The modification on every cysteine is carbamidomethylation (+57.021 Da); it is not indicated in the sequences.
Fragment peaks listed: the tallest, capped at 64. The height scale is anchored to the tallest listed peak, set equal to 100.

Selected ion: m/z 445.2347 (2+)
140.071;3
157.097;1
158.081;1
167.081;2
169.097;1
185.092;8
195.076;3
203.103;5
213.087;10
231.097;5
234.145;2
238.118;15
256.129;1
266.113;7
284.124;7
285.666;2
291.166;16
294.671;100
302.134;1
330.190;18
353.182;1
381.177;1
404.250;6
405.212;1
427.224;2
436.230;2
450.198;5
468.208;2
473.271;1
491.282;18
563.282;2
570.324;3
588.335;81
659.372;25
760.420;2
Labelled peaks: y2 at 234.145 | y3 at 291.166 | y4 at 404.250 | y5 at 491.282 | y6 at 588.335 | y6++ at 294.671 | y7 at 659.372 | y7++ at 330.190 | y8 at 760.420 | b2 at 231.097 | b3 at 302.134 | y5-H2O at 473.271 | y6-H2O at 570.324 | y6-H2O++ at 285.666 | b2-H2O at 213.087 | b3-H2O at 284.124 | b4-H2O at 381.177 | b5-H2O at 468.208 | a2 at 203.103 | p-H2O++ at 436.230 | internal-PS-CO at 157.097 | internal-PS-H2O at 167.081 | internal-AP at 169.097 | internal-PS at 185.092 | internal-APS-H2O at 238.118 | internal-APS at 256.129
Suggested sequence: ETAPSLGSK
Estimated confidence: very strong, 99%
Next best: none
Modified residues: none
Formula: C37H64N10O15
Theoretical neutral mass: 888.4553 Da
Mass error: -0.5 ppm
Share of listed intensity explained: 93%
Backbone bonds with an ion: 7 of 8
Measured neutral mass: 888.455 Da

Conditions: Recorded for this sample: run type: standard. Fragmentation | HCD. Sample: chemically synthesised peptides.